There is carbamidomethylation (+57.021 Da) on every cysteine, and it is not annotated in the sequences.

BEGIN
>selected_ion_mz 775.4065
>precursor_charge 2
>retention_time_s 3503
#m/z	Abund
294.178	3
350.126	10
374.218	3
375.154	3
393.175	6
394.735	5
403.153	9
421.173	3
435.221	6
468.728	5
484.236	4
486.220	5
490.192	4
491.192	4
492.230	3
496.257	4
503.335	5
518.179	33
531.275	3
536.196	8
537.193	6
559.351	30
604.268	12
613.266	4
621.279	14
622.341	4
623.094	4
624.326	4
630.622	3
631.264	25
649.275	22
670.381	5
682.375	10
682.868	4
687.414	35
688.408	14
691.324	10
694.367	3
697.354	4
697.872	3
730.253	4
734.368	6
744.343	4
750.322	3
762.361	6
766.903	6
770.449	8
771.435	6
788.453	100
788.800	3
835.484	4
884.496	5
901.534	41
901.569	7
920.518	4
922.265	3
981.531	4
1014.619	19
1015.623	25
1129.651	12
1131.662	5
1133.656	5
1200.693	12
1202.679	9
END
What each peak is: 559.351 [y_5] | 687.414 [y_6] | 788.453 [y_7] | 394.735 [y_7++] | 901.534 [y_8] | 1014.619 [y_9] | 1129.651 [y_10] | 1200.693 [y_11] | 682.375 [y_12++] | 350.126 [b_3] | 421.173 [b_4] | 536.196 [b_5] | 649.275 [b_6] | 762.361 [b_7] | 670.381 [y_6-NH3] | 770.449 [y_7-H2O] | 771.435 [y_7-NH3] | 884.496 [y_8-NH3] | 403.153 [b_4-H2O] | 518.179 [b_5-H2O] | 631.264 [b_6-H2O] | 744.343 [b_7-H2O] | 393.175 [a_4] | 734.368 [a_7] | 766.903 [prec-NH3++]
Likeliest peptide: EGYADLITQGTILR (prob. 0.99)
PTMs: none
Calculated mass: 1548.8148 Da
Precursor mass error: -10.5 ppm
Observed mass: 1548.798 Da

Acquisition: The study asks how antifreeze protein III (AFP III) protects cynomolgus macaque sperm during cryopreservation. Sperm proteomes of three groups were compared: fresh sperm, sperm frozen-thawed without AFP III, and sperm frozen-thawed with 0.1 µg/ml AFP III. Sample details: organism: Macaca fascicularis; material: sperm. For digestion, trypsin was used. Recorded on timsTOF Pro.